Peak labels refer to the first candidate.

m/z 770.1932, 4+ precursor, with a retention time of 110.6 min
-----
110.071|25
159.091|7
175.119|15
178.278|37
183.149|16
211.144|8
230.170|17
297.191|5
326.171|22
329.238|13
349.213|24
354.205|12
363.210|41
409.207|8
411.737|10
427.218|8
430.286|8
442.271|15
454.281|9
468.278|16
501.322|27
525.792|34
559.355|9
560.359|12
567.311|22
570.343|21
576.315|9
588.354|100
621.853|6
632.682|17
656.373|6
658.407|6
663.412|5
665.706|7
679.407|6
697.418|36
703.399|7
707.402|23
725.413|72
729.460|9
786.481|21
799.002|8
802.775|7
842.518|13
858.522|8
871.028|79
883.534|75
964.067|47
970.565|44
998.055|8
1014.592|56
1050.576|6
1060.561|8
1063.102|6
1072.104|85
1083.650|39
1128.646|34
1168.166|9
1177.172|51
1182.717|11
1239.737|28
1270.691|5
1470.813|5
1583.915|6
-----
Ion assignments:
110.071  immonium H
159.091  immonium W
175.119  y1+
183.149  internal PL-CO
211.144  internal PL
230.170  cleaved tag
326.171  internal PLD
329.238  b1+
354.205  b5-H2O++
363.210  b5++
411.737  b6++
427.218  internal PLDT
430.286  b2+
442.271  y9++
468.278  b7++
501.322  b3+
525.792  b8++
559.355  y5+
560.359  a4+
567.311  b9-H2O++
570.343  b4-H2O+
576.315  b9++
588.354  b4+
632.682  b14+++
665.706  b15+++
697.418  a5+
703.399  b16+++
707.402  b5-H2O+
725.413  b5+
729.460  y7+
786.481  y8+
799.002  y14++
802.775  b20+++
842.518  y15++
871.028  y16++
883.534  y9+
964.067  y17++
970.565  y10+
998.055  b15++
1014.592  y18++
1050.576  b8+
1063.102  y19-H2O++
1072.104  y19++
1083.650  y11+
1128.646  y20++
1168.166  y21-H2O++
1177.172  y21++
1182.717  y12+
1239.737  y13+
Peptide matches: {"[TMT6plex]-VTASHPLDTWGSK[TMT6plex]GVLSPGGLASLLR": 0.99}
Theoretical neutral mass: 3076.7439 Da; Mass error: -0.1 ppm; Cleavages seen: 22 of 25; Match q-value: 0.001; Neutral mass: 3076.744 Da; Stretches of unproven order: A22-L25

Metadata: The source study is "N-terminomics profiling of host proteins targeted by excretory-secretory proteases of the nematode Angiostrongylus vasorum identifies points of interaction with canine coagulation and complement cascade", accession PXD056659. Species listed for the study: Canis lupus familiaris and Angiostrongylus vasorum. Experimental condition: material: plasma (citrate); health: healthy; tmt channels: Angiostrongylus vasorum ESP-treated and PBS control, 5 dogs each; extract: post-polymer N-terminal peptides (TAILS). Proteolysis: trypsin. MS2 spectra: HCD, acquired on Orbitrap Fusion Lumos.